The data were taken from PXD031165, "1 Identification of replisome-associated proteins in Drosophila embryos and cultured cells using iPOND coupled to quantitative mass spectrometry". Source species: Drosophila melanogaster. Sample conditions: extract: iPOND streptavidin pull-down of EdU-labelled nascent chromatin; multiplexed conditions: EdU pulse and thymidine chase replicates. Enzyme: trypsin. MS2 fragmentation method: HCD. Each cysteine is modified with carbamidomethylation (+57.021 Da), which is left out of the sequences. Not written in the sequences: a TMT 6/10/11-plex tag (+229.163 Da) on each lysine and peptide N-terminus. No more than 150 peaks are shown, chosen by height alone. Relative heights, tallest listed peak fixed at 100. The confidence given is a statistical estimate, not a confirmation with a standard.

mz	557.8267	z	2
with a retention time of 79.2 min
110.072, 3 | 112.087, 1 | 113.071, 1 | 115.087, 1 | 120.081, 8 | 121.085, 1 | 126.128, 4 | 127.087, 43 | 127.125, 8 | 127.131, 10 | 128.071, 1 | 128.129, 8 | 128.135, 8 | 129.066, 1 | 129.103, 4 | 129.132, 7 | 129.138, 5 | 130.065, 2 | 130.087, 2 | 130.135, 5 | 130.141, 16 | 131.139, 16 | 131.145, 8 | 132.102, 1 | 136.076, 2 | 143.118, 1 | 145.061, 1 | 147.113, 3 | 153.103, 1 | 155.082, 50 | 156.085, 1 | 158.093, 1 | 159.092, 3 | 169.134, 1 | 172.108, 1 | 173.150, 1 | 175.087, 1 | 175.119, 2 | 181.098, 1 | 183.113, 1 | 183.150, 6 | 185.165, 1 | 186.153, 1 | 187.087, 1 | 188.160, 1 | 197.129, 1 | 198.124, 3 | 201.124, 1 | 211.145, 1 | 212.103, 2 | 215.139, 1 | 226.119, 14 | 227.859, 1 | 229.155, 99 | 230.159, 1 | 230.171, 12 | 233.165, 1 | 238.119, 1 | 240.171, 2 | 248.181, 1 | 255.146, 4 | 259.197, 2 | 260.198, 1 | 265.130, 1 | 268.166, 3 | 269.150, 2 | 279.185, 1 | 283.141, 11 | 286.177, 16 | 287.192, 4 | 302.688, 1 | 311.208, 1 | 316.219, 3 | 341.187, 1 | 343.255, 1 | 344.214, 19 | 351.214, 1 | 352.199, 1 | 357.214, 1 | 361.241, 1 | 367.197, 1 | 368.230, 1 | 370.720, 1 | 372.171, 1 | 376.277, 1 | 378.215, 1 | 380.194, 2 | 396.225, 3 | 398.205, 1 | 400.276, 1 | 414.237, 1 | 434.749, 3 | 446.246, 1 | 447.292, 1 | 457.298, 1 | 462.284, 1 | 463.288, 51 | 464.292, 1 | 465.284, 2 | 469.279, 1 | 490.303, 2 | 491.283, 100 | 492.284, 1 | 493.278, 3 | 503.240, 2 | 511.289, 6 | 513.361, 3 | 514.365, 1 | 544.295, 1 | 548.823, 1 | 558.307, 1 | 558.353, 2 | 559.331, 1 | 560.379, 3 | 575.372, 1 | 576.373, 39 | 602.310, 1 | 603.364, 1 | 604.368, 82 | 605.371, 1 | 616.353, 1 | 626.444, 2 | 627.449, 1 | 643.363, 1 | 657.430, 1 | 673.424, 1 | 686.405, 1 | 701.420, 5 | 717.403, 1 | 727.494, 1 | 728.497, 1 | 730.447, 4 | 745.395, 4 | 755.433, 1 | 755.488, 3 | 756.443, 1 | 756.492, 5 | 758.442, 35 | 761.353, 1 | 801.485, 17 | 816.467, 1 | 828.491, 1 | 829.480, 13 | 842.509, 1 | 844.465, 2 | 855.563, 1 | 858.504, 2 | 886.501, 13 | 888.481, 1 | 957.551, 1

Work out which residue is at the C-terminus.
L/I, that is, leucine or isoleucine.

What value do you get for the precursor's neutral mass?
1113.639 Da, found by subtracting 1.00728 from the m/z and multiplying the difference by 2.

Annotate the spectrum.
120.081: imm. F; 121.085: imm. F isotope; 126.128: reporter ion; 127.087: int(PG-CO); 127.125: reporter ion; 127.131: reporter ion; 128.129: reporter ion; 128.135: reporter ion; 129.066: int(GA); 129.132: reporter ion; 129.138: reporter ion; 130.135: reporter ion; 130.141: reporter ion; 131.139: reporter ion; 131.145: reporter ion; 132.102: y1+; 155.082: int(PG); 156.085: int(PG) isotope; 211.145: y2-H2O+; 226.119: int(PGA); 229.155: y2+; 230.159: y2+ isotope; 230.171: whole tag; 259.197: a1+; 268.166: y3-H2O+; 283.141: int(PGAG); 286.177: y3+; 287.192: b1+; 316.219: a2+; 344.214: b2+; 357.214: y4+; 380.194: int(PGAGP); 414.237: y5+; 463.288: a3+; 464.292: a3+ isotope; 491.283: b3+; 492.284: b3+ isotope; 511.289: y6+; 548.823: prec-H2O++; 576.373: a4+; 604.368: b4+; 605.371: b4+ isotope; 673.424: a5+; 701.420: b5+; 730.447: a6+; 758.442: b6+; 801.485: a7+; 829.480: b7+; 858.504: a8+; 886.501: b8+

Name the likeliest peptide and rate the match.
GGFLPGAGPL - 0.99